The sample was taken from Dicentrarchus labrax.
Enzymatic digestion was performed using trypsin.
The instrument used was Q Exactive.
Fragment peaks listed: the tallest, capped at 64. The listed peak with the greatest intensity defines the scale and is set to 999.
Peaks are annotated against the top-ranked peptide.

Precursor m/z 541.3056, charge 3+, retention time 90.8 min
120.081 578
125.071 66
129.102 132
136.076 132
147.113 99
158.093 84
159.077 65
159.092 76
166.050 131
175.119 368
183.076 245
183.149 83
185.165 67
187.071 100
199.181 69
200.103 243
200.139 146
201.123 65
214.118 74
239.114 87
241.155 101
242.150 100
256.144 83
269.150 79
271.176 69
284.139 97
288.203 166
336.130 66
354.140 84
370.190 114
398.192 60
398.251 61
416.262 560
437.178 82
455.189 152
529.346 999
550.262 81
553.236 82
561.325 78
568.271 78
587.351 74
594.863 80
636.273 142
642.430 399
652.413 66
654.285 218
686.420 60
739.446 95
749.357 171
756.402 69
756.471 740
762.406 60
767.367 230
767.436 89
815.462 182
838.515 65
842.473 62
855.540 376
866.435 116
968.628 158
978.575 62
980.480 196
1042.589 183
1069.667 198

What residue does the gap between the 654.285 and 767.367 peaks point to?
Difference 113.082, in line with leucine or isoleucine (L/I) (residue mass 113.084).

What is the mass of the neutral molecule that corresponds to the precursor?
The m/z less the proton mass (1.00728), all multiplied by 3, is 1620.895 Da.

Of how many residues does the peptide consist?
14 residues long.

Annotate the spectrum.
175.119 = y1, 288.203 = y2, 416.262 = y3, 529.346 = y4, 642.430 = y5, 756.471 = y6, 855.540 = y7, 968.628 = y8, 1069.667 = y9, 200.103 = b2, 553.236 = b5, 654.285 = b6, 767.367 = b7, 866.435 = b8, 980.480 = b9, 158.093 = y1-NH3, 271.176 = y2-NH3, 398.251 = y3-H2O, 739.446 = y6-NH3, 838.515 = y7-NH3, 594.863 = y10-H2O^2, 183.076 = b2-NH3, 636.273 = b6-H2O, 749.357 = b7-H2O, 214.118 = internal VN, 239.114 = internal HT, 242.150 = internal LQ, 336.130 = internal SEH-H2O, 354.140 = internal SEH, 455.189 = internal SEHT

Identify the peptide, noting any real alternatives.
AQSEHTIVNLLQLR
Reliability: 99%